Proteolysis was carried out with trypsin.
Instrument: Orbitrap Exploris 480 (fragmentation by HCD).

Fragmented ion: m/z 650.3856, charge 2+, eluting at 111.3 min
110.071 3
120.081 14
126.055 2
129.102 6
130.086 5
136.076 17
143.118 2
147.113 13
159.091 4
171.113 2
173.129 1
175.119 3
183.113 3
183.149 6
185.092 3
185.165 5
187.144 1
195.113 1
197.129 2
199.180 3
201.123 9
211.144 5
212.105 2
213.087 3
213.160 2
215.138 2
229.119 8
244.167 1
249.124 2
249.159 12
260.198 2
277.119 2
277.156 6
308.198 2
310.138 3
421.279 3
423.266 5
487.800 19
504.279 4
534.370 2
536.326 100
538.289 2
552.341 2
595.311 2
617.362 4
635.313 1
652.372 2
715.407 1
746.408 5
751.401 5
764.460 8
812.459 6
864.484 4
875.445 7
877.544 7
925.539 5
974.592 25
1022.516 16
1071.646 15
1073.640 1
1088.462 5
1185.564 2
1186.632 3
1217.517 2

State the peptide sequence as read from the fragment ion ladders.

The precursor is at m/z 650.3856, its charge is 2+, and its neutral mass is 1298.757 Da.

y series from the C-terminal end, starting value H2O + H+ (19.018):
y1 147.113: +128.095 = K
y2 260.198: +113.085 = L/I
y3 423.266: +163.068 = Y
y4 538.289: +115.023 = D
y6 764.460: +226.171 = a mass that would fit L/I + L/I
y7 877.544: +113.084 = L/I
y8 974.592: +97.048 = P
y9 1071.646: +97.054 = P
Last y -> MH+ (whole peptide): 228.12 = a gap that fits D + L/I, or E + V (order open)

Combined: <gap 228.12>PPL<gap 226.171>DYLK. These steps give only the mass of each gap. Mass does not tell L from I, so L stands for either.

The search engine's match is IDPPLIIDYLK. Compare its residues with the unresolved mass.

ID accounts for the 228.12 gap (calc. 228.111).
II accounts for the 226.171 gap (calc. 226.168).
Its calculated mass is 1298.749 Da, and the precursor gives 1298.757.

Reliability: 99%
Interpreted peaks: 129.102 -> y1-H2O, 130.086 -> y1-NH3, 136.076 -> imm Y, 147.113 -> y1, 183.149 -> internal-PL-CO, 185.092 -> internal-DP-CO, 195.113 -> internal-PP, 201.123 -> a2, 211.144 -> internal-PL, 213.087 -> internal-DP, 229.119 -> b2, 249.159 -> internal-YL-CO, 260.198 -> y2, 277.156 -> internal-YL, 308.198 -> internal-PPL, 310.138 -> internal-DPP, 421.279 -> internal-PPLI, 423.266 -> y3, 487.800 -> y8²⁺, 534.370 -> internal-PPLII, 536.326 -> y9²⁺, 538.289 -> y4, 552.341 -> internal-PLIID, 715.407 -> internal-PLIIDY, 764.460 -> y6, 877.544 -> y7, 974.592 -> y8, 1071.646 -> y9